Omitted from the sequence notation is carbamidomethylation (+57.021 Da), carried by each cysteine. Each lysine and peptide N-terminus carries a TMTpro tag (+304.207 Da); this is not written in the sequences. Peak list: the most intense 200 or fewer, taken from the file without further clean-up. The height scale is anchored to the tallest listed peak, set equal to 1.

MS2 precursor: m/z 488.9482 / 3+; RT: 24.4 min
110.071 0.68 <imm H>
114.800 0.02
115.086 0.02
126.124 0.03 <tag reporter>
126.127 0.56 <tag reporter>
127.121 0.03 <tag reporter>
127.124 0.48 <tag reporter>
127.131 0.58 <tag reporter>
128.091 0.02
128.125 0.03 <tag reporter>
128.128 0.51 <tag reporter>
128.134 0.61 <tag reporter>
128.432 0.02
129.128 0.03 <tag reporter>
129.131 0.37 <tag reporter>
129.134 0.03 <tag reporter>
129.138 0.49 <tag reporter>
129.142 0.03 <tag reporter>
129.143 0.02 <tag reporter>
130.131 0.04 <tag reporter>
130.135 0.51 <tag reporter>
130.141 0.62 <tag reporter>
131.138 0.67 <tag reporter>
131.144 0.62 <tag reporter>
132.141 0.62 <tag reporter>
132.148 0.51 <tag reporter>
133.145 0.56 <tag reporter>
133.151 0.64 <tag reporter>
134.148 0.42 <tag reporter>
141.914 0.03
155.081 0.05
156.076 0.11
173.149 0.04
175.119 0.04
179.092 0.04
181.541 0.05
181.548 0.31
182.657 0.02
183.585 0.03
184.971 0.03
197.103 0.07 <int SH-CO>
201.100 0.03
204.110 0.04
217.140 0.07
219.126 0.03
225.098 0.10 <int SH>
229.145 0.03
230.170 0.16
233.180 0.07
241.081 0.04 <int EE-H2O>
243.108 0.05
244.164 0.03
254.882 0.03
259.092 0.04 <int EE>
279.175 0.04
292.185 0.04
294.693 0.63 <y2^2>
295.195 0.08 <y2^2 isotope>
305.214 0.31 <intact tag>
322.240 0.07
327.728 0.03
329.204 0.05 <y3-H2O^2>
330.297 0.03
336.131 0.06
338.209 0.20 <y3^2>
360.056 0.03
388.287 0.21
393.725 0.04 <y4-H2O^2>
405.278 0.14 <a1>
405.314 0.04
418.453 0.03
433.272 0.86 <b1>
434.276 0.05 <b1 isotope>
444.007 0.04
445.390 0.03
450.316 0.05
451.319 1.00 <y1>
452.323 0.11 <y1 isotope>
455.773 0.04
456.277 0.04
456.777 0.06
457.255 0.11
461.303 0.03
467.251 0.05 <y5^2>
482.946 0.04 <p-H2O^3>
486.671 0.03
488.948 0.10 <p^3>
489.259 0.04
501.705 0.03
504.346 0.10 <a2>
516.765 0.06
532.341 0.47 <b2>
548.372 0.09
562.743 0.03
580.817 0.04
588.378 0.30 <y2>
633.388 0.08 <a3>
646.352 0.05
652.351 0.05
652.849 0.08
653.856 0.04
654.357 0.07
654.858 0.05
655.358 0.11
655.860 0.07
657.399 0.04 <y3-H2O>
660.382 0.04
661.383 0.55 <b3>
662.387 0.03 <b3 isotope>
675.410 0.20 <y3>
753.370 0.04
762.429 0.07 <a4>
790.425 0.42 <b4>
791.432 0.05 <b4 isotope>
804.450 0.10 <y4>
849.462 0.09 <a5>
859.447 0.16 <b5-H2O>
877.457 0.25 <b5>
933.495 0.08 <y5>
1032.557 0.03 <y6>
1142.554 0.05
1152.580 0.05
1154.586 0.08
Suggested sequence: QVEESHK
Estimated confidence: 0.99
Elemental formula: C51[13C]14H107N13[15N]4O20
Calculated mass: 1463.8229 Da
Precursor error: -0.1 ppm
Share of listed intensity explained: 83%
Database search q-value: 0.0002
Precursor neutral mass: 1463.823 Da
Order taken from the database: none

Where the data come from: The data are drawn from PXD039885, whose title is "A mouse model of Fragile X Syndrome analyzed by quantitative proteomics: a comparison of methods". The sample was taken from Mus musculus. Enzymatic digestion was performed using trypsin. The measurements used Orbitrap Eclipse as the mass spectrometer and HCD for fragmentation.